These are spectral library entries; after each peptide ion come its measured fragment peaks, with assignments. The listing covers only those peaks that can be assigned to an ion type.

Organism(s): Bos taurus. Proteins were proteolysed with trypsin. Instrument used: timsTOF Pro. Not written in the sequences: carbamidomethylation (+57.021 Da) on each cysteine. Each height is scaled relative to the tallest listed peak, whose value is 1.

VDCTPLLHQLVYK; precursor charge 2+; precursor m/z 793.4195
310.174(0.04) y2,
375.130(0.09) b3,
392.211(0.03) y3-NH3,
476.183(0.07) b4,
573.237(0.04) b5,
606.358(0.04) y10²⁺,
650.385(0.03) y5,
686.373(0.11) y11²⁺,
711.842(0.03) b12-NH3²⁺,
787.436(0.14) y6,
936.445(0.04) b8,
1110.656(0.40) y9,
1371.739(0.29) y11,
1585.830(1.00) precursor
Confidence in the match: 0.99

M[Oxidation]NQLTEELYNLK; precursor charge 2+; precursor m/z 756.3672
262.081(0.12) b2,
326.142(0.19) b3-CH4SO,
357.210(0.34) y3-NH3,
374.237(0.46) y3,
390.138(0.51) b3,
391.195(0.12) int LYN,
503.224(0.44) b4,
537.294(0.23) y4,
650.382(0.41) y5,
747.854(0.16) precursor-NH3²⁺,
779.428(0.44) y6,
845.332(0.22) b7-NH3,
862.354(0.24) b7,
908.470(0.41) y7,
975.434(0.23) b8,
991.494(0.40) y8-H2O,
1009.512(1.00) y8,
1122.586(0.30) y9,
1123.594(0.37) y9 isotope
Confidence in the match: 0.99